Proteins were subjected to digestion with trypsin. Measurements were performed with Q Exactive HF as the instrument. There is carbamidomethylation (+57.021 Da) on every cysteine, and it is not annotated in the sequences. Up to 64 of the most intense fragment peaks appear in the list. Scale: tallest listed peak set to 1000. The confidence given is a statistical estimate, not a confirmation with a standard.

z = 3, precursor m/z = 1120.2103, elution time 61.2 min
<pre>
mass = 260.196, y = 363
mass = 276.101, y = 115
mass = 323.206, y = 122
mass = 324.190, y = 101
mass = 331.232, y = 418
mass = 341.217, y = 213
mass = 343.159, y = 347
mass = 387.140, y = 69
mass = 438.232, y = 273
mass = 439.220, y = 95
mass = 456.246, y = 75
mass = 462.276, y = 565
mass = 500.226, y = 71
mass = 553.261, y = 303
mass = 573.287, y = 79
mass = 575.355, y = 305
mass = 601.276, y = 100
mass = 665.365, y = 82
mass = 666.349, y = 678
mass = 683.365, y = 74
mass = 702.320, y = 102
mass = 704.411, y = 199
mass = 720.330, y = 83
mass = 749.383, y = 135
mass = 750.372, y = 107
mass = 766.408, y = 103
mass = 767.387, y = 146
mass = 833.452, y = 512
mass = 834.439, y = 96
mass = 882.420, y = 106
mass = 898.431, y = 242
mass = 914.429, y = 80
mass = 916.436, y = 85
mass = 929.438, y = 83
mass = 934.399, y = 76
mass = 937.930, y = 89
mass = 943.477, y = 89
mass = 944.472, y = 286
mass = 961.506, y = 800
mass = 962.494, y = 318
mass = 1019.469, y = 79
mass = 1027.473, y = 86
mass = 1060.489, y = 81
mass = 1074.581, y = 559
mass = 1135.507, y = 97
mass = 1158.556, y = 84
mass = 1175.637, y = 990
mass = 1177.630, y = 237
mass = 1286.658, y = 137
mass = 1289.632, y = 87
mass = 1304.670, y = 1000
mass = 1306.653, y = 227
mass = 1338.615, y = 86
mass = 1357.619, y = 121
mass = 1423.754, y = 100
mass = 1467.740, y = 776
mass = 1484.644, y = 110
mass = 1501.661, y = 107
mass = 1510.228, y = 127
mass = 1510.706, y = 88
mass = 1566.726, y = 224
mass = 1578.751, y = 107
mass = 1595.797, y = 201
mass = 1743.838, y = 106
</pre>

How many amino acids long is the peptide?
Its length is 28 residues.

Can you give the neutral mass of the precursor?
3357.609 Da [(m/z − 1.00728) × 3].

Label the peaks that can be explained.
260.196 [y2] | 276.101 [internal M(ox)Q] | 323.206 [b3-H2O] | 324.190 [b3-NH3] | 331.232 [y3] | 341.217 [b3] | 343.159 [internal LDN] | 438.232 [b4-H2O] | 439.220 [b4-NH3] | 456.246 [b4] | 462.276 [y4] | 553.261 [b5-NH3] | 575.355 [y5] | 665.365 [b6-H2O] | 666.349 [b6-NH3] | 683.365 [b6] | 704.411 [y6] | 766.408 [b7-H2O] | 767.387 [b7-NH3] | 833.452 [y7] | 882.420 [b15++] | 898.431 [b8-NH3] | 937.930 [b16-NH3++] | 943.477 [y8-H2O] | 944.472 [y8-NH3] | 961.506 [y8] | 1019.469 [b17-NH3++] | 1027.473 [b9-NH3] | 1074.581 [y9] | 1175.637 [y10] | 1286.658 [y11-H2O] | 1304.670 [y11] | 1338.615 [y22++] | 1357.619 [b12-NH3] | 1467.740 [y12] | 1578.751 [y13-NH3] | 1595.797 [y13]

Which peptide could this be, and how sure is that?
1) QVLDNLTMEKSDLEM(ox)QYETLQEELMALK [0.95]

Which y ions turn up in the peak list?
y2, y3, y4, y5, y6, y7, y8, y9, y10, y11, y12, y13 and y22.

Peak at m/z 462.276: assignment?
Ion y4 is the peak at m/z 462.276: the last 4 residues (MALK), charge 1+.

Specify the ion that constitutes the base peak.
What appears at m/z 1304.670 is y11, namely the last 11 residues (ETLQEELMALK), charge 1+.

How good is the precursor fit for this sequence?
Compared with the calculated m/z (1120.2083), the error amounts to +1.8 ppm.